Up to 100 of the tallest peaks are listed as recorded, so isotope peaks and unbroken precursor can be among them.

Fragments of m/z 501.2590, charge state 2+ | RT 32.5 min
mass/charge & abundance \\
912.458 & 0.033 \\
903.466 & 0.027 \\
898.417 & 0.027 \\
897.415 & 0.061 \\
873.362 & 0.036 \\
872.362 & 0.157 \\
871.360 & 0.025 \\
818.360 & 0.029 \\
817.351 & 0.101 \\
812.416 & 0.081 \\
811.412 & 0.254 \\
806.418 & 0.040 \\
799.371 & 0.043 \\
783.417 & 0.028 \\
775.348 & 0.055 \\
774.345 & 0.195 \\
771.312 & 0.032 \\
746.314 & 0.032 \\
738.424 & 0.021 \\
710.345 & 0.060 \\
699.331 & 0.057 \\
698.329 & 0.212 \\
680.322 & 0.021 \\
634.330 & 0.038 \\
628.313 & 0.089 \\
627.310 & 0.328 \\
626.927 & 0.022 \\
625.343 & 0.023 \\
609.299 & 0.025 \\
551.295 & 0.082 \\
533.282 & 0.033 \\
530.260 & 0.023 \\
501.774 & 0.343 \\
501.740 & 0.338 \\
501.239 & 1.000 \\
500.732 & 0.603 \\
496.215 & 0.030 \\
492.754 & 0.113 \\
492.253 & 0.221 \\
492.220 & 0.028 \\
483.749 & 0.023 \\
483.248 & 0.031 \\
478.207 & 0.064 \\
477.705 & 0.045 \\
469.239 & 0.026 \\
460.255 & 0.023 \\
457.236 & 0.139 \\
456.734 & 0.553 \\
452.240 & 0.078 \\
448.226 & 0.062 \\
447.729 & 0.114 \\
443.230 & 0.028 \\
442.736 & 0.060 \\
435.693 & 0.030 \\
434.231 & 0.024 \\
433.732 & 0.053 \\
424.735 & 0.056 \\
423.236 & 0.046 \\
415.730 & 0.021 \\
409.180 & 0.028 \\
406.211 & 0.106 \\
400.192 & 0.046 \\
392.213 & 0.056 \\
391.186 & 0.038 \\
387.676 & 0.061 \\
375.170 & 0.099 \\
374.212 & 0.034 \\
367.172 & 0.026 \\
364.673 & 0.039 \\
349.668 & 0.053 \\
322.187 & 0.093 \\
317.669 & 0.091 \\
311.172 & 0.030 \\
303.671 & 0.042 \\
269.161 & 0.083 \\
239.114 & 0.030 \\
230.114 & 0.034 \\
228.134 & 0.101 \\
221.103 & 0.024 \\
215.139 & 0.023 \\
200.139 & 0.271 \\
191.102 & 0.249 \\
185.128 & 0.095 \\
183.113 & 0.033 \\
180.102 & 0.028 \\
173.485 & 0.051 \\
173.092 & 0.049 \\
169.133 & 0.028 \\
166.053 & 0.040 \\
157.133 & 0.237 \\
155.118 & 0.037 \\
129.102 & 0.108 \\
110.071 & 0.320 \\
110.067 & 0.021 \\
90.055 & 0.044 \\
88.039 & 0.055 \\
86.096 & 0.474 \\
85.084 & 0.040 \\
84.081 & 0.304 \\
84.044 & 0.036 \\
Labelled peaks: 84.04 imm Q-NH3, 86.10 imm L/I, 90.06 y1, 110.07 imm H, 157.13 a2, 173.09 y2-H2O, 185.13 b2, 191.10 y2, 215.14 int. LT, 221.10 int. HT-H2O, 230.11 int. TQ, 239.11 int. HT, 322.19 b3, 349.67 b6^2, 367.17 int. HTQ, 400.19 y7-H2O^2, 406.21 b7^2, 423.24 b4, 447.73 b8-H2O^2, 456.73 b8^2, 457.24 b8^2 isotope, 492.25 p-H2O^2, 492.75 p-H2O^2 isotope, 533.28 b5-H2O, 551.30 b5, 634.33 b6-CH4SO, 680.32 y6, 698.33 b6, 699.33 b6 isotope, 783.42 a7, 799.37 y7-H2O, 811.41 b7, 812.42 b7 isotope, 912.46 b8
Putative peptide: ALHTQM(+15.99)LTA [0.99]
Mods: oxidation on M6
Elemental formula: C42H72N12O14S
Theoretical neutral mass: 1000.5012 Da
Precursor error: +2.3 ppm
Share of listed intensity explained: 40%
Bonds covered: 7 of 8
Organism: Homo sapiens

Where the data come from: The sample was obtained from Homo sapiens. Experimental condition: run type: fraction series; strain: SK-N-MC expressing HLA-A*02:01; material: cells; health: Ewing sarcoma; treatment: interferon gamma; dose: 100 IU/mL; time: 24 h; extract: HLA class I peptides (bb7.2 immunoprecipitation); fraction: 6. The workflow contained no protease digestion step. Fragment spectra were generated by HCD and measured on Orbitrap Fusion.